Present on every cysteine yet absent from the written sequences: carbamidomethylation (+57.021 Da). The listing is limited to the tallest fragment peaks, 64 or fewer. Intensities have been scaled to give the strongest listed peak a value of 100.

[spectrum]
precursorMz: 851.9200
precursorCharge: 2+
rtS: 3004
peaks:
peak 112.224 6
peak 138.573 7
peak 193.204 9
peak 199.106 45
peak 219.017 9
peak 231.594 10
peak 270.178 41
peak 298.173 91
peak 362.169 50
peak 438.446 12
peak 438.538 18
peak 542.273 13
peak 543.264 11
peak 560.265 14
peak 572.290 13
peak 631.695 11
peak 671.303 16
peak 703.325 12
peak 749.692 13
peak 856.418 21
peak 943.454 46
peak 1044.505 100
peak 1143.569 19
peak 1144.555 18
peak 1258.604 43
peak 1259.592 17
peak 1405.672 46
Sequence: (ac)-GVVFDVTSGKEFYGR (0.99)
Elemental formula: C78H115N19O24; Calculated mass: 1701.8362 Da; Error: -6.3 ppm; Intensity explained: 83%; Protein: Neudesin (NENF, Q9UMX5); Position in protein: 70-84; Protein's organism: Homo sapiens
What each peak is:
199.106,b2
270.178,a3
298.173,b3
362.169,internal-VFD
542.273,y4
560.265,b5
572.290,y10^2
671.303,y5
703.325,y12^2
856.418,y7
943.454,y8
1044.505,y9
1143.569,y10
1144.555,b11-NH3
1258.604,y11
1405.672,y12

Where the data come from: Species of origin: Homo sapiens. Protease: trypsin. MS/MS fragmentation: HCD.